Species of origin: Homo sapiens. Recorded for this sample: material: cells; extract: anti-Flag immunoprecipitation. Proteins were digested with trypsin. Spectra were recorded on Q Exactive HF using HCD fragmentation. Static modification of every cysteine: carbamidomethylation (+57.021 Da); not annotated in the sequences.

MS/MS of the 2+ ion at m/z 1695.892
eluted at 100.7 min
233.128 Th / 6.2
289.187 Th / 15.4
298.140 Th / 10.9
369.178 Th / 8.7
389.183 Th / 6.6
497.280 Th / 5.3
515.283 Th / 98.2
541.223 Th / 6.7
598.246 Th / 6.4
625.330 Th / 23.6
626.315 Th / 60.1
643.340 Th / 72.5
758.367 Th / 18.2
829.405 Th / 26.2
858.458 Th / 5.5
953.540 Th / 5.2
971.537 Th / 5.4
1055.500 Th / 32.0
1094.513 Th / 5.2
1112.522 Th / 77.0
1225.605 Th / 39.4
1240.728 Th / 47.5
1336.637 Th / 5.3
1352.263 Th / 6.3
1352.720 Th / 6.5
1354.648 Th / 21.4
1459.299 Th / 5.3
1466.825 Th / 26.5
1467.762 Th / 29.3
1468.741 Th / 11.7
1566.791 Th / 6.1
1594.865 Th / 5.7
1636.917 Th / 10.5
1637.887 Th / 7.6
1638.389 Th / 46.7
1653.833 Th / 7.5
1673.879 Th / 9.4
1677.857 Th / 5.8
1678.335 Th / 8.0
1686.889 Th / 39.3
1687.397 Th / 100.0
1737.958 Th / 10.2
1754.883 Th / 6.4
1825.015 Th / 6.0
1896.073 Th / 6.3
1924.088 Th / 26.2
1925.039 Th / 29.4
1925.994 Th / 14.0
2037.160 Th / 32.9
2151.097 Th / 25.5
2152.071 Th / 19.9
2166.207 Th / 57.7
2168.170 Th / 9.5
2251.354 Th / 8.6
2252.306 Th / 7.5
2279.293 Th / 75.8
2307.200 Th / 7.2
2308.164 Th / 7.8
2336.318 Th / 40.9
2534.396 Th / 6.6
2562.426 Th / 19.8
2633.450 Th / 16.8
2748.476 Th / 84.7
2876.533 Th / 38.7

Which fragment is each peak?
y3 +AAK at 289.19, y5 +PE at 515.28, y6 +Q at 643.34, y7 +D at 758.37, y8 +A at 829.41, y10 +PE at 1055.50, y11 +G at 1112.52, y12 +L at 1225.61, y13 +E at 1354.65, y15 +VL at 1566.79, y16 +S at 1653.83, y17 +T at 1754.88, y21 at 2151.10, y22 +R at 2307.20, y28(2+) at 1459.30, y31(2+) +GTL at 1594.87, y32(2+) +S at 1638.39, b9 at 858.46, b10 +L at 971.54, b12 +LR at 1240.73, b14 +PE at 1466.83, b16 +GL at 1636.92, b17 +T at 1737.96, b18 +S at 1825.02, b19 +V at 1924.09, b20 +L at 2037.16, b21 +E at 2166.21, b22 +L at 2279.29, b23 +G at 2336.32, b25 +PE at 2562.43, b26 +A at 2633.45, b27 +D at 2748.48, b28 +Q at 2876.53, y6-H2O at 625.33, y6-NH3 at 626.32, y11-H2O at 1094.51, y13-H2O at 1336.64, b10-H2O at 953.54, a19 at 1896.07, a25 at 2534.40, precursor-H2O(2+) at 1686.89, precursor-NH3(2+) at 1687.40, internal-PEA at 298.14, internal-PEAA at 369.18, internal-PEADQ at 541.22

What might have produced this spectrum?
DSGTLTLGLLLRPEGLTSVLELGPEADQPEAAK
Confidence: 90%
Other possibilities: none found

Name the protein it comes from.
Nucleolar protein 6 (NOL6, Q9H6R4), residues 546 to 578.

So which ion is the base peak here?
m/z 1687.397 is assigned as precursor-NH3(2+), that is, the whole peptide after loss of ammonia.

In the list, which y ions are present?
y3, y5, y6, y7, y8, y10, y11, y12, y13, y15, y16, y17, y21, y22, y28, y31 and y32.